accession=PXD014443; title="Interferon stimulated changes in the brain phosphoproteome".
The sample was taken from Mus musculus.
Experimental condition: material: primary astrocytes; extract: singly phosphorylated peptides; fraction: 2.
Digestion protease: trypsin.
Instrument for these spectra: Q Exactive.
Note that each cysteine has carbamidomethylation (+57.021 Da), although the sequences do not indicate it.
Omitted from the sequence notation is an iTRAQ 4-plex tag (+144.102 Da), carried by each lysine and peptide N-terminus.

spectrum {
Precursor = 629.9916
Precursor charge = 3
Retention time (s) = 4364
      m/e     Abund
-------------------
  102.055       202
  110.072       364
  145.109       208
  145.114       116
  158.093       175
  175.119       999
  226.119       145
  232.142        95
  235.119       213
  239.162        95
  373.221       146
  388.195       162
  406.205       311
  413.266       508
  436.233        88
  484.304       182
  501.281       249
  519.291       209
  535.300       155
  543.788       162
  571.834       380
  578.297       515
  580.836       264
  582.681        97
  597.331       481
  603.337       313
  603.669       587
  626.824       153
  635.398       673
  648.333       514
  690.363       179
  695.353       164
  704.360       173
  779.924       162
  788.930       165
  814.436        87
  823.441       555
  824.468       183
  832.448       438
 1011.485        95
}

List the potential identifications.
SSSLEPQRGS[+79.9663]PHLLR
Est. probability: 0.99

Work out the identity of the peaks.
| m/z | ion |
|---|---|
| 175.119 | y1 |
| 635.398 | y5 |
| 578.297 | b10-H3PO4^2 |
| 648.333 | b5 |
| 597.331 | precursor-H3PO4^3 |
| 571.834 | y10-H3PO4^2 |
| 110.072 | imm. H |
| 406.205 | b3 |
| 501.281 | b4-H2O |
| 235.119 | internal-PH |
| 519.291 | b4 |
| 145.109 | intact tag |
| 102.055 | imm. E |
| 158.093 | y1-NH3 |
| 695.353 | b12-H3PO4^2 |
| 779.924 | y14-H3PO4^2 |
| 388.195 | b3-H2O |
| 543.788 | b9^2 |
| 626.824 | b11-H3PO4^2 |
| 226.119 | internal-PQ |
| 232.142 | b1 |

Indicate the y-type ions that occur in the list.
y1 and y5.

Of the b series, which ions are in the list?
b1, b3, b4, b5 and b9.

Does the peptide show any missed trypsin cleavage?
1; cleavage was missed after R8.